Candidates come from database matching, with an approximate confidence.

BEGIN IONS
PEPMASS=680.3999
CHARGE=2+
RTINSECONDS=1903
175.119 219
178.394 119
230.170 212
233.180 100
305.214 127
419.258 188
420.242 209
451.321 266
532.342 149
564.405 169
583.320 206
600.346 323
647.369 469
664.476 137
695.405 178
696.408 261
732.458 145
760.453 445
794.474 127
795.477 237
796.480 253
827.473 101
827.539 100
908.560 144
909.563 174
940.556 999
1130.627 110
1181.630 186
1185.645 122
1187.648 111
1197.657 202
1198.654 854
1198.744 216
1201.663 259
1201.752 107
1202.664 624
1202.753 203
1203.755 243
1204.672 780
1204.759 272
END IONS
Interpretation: (tmtpro)-DLNIPTLNR - 99%
Modifications: a TMTpro tag on the N-terminus | Molecular formula: C53[13C]7H103N15[15N]2O18 | Calculated monoisotopic mass: 1358.7843 Da | Mass error: +0.7 ppm | From protein: 60S ribosomal subunit assembly/export protein LOC1 (LOC1, P43586) | Measured neutral mass: 1358.785 Da | Stretches of unproven order: P5-N8
Peak annotations:
| m/z | ion |
|---|---|
| 175.119 | y_1 |
| 600.346 | y_5 |
| 827.473 | y_7 |
| 940.556 | y_8 |
| 420.242 | b_1 |
| 647.369 | b_3 |
| 760.453 | b_4 |
| 583.320 | y_5-NH3 |
| 696.408 | y_6-NH3 |
| 732.458 | a_4 |
| 305.214 | intact tag |

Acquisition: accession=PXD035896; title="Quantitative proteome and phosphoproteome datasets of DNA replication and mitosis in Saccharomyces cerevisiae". Sample species: Saccharomyces cerevisiae. Experimental condition: strain: W303; material: cells; genotype: wild type; medium: YEPD (yeast extract, peptone, glucose); method: TMT isobaric labelling. Proteolysis was carried out with trypsin. Tandem mass spectra were obtained by HCD.